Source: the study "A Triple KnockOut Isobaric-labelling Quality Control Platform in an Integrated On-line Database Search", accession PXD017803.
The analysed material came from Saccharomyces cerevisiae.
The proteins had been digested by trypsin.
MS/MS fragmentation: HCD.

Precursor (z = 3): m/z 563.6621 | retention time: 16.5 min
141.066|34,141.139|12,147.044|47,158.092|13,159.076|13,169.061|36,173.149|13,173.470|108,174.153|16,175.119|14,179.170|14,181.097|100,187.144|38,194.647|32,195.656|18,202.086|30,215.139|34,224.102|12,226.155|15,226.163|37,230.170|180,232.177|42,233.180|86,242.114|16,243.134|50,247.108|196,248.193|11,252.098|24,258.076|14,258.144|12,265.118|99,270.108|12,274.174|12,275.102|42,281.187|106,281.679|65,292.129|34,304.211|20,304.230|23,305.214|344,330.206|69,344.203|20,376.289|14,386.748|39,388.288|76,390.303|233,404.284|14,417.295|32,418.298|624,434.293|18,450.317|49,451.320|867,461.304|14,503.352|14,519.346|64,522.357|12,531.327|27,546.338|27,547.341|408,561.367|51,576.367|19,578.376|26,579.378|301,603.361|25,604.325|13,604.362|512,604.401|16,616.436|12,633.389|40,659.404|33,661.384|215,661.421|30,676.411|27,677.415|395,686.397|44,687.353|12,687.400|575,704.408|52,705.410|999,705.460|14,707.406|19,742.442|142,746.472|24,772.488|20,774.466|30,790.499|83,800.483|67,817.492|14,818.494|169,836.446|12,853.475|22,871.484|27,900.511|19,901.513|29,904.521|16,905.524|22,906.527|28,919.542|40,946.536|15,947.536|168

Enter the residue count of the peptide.
9 residues long.

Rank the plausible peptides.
{"(+304.21)-LEGTIEYQK(+304.21)": "very strong, 99%"}

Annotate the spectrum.
| m/z | ion |
|---|---|
| 141.066 | int. GT-H2O |
| 159.076 | int. GT |
| 187.144 | int. TI-CO |
| 215.139 | int. TI |
| 226.163 | y1²⁺ |
| 243.134 | int. IE |
| 281.679 | y2-NH3²⁺ |
| 292.129 | int. YQ |
| 305.214 | intact tag |
| 390.303 | a1 |
| 418.298 | b1 |
| 434.293 | y1-NH3 |
| 451.320 | y1 |
| 519.346 | a2 |
| 547.341 | b2 |
| 561.367 | y2-H2O |
| 576.367 | a3 |
| 579.378 | y2 |
| 604.362 | b3 |
| 677.415 | a4 |
| 687.400 | b4-H2O |
| 705.410 | b4 |
| 742.442 | y3 |
| 790.499 | a5 |
| 800.483 | b5-H2O |
| 818.494 | b5 |
| 853.475 | y4-H2O |
| 871.484 | y4 |
| 919.542 | a6 |
| 947.536 | b6 |

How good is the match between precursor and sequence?
Compared with the calculated m/z (563.6608), the error amounts to +2.3 ppm.

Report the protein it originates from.
26S proteasome subunit RPT4 (RPT4, P53549), residues 428 to 436.

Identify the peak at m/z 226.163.
Ion y1²⁺ is the peak at m/z 226.163: the last residue (K), charge 2+.